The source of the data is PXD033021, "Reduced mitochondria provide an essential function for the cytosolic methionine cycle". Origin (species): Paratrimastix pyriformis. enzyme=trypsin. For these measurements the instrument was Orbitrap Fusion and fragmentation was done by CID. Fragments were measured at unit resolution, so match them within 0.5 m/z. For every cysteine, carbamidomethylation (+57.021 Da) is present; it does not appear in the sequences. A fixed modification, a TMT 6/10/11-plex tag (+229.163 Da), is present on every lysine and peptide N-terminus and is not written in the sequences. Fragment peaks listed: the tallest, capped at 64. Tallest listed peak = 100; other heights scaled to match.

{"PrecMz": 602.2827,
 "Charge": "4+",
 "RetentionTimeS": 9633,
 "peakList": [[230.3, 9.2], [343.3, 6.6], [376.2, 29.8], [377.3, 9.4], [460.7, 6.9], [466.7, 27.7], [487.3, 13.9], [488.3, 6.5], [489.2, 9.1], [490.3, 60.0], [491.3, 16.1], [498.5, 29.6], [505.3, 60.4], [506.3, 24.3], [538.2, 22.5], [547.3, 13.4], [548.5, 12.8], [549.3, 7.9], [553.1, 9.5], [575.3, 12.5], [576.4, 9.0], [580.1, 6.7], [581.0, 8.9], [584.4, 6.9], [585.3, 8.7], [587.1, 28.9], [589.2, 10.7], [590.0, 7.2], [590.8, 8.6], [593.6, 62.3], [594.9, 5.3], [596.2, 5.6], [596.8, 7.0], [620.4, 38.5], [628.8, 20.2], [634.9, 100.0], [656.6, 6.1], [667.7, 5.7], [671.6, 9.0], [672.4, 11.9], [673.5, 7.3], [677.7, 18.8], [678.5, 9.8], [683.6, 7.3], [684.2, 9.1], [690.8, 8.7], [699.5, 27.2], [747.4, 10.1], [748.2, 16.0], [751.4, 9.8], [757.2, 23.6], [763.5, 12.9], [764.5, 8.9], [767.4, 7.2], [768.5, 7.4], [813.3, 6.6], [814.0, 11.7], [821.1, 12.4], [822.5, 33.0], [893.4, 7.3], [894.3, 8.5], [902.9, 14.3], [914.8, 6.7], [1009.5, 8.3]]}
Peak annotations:
376.2  y1
505.3  y2
767.4  y4
699.5  y10 2+
822.5  y12 2+
343.3  b1
490.3  b2
763.5  b4
1009.5  b6
584.4  b8 2+
487.3  y2-H2O
813.3  y12-H2O 2+
893.4  y13-H2O 2+
575.3  b8-H2O 2+ or a3
620.4  y3 or y8 2+
377.3  y1 iso1
491.3  b2 iso1
506.3  y2 iso1
Peptide call: IFICMDSAASEFFDEK + a calcium ion in place of two protons (+37.947 Da) (site open) [fairly high]
Precursor neutral mass: 2405.102 Da